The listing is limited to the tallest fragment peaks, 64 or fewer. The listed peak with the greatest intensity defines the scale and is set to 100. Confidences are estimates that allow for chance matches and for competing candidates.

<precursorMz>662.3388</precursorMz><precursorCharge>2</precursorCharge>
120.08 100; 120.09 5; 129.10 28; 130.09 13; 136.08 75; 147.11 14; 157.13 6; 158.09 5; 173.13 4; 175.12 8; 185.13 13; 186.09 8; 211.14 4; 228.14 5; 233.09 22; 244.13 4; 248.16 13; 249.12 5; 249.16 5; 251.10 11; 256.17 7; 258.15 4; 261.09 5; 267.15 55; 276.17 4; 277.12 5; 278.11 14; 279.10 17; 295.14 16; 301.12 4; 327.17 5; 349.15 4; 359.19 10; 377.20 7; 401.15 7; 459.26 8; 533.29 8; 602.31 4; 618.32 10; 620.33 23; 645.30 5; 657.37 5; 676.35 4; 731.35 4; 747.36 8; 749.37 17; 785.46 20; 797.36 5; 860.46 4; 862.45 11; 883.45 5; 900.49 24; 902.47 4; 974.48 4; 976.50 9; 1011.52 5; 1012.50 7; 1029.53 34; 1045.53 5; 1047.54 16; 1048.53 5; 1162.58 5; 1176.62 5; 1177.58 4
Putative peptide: FFEN(deam)GIRPSQK 0.99
Modified residues: deamidation on N4 | Elemental formula: C60H90N16O18 | Calculated mass: 1322.6619 Da | Mass error: +0.9 ppm | Intensity explained: 44% | Stretches of unproven order: G5-R7, P8-Q10
Fragment ions: y1 = 147.11 | y4 = 459.26 | y7 = 785.46 | y8 = 900.49 | y9 = 1029.53 | b2 = 295.14 | y1-H2O = 129.10 | y1-NH3 = 130.09 | y2-NH3 = 258.15 | y8-NH3 = 883.45 | y9-H2O = 1011.52 | y9-NH3 = 1012.50 | a2 = 267.15 | FE-CO internal = 249.12 | FE internal = 277.12 | F immonium = 120.08

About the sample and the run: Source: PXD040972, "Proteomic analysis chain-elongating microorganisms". Experimental condition: organism: Clostridium kluyveri-dominated enrichment culture; material: cell pellet; medium: mineral medium. The proteins had been digested by trypsin. Note that the data were acquired on Q Exactive with HCD fragmentation.